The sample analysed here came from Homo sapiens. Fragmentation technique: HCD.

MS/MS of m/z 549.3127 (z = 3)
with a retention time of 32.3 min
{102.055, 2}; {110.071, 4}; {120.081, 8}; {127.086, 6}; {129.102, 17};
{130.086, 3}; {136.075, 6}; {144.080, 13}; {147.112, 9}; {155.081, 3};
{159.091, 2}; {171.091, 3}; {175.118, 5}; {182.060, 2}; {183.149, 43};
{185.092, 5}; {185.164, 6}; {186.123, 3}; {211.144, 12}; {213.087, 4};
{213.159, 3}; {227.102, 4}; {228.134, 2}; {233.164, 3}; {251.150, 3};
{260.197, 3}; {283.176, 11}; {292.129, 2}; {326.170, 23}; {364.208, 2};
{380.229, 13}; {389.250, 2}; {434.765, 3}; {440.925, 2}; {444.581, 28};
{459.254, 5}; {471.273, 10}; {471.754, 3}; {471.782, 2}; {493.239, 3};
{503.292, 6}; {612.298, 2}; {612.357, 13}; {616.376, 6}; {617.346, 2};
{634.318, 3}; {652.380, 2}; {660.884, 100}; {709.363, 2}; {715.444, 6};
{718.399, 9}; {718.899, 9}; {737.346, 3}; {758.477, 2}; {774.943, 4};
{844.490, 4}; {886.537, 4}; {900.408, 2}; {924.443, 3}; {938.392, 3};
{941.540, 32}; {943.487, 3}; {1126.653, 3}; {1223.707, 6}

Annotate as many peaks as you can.
175.118 y1
389.250 y3
503.292 y4
616.376 y5
715.444 y6
844.490 y7
941.540 y8
471.273 y8 2+
1126.653 y10
1223.707 y11
612.357 y11 2+
660.884 y12 2+
440.925 y12 3+
718.399 y13 2+
774.943 y14 2+
211.144 b2
326.170 b3
186.123 y3-H2O 2+
183.149 a2
127.086 internal PG-CO
155.081 internal PG
185.092 internal DP-CO
185.164 internal VI-CO
213.087 internal DP
213.159 internal VI
227.102 internal PE
228.134 internal IN
283.176 internal PGK
380.229 internal PPGK
102.055 immonium E
718.899 y13 2+ iso1

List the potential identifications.
1) PIDPPGKPEVINITR: very high, 99%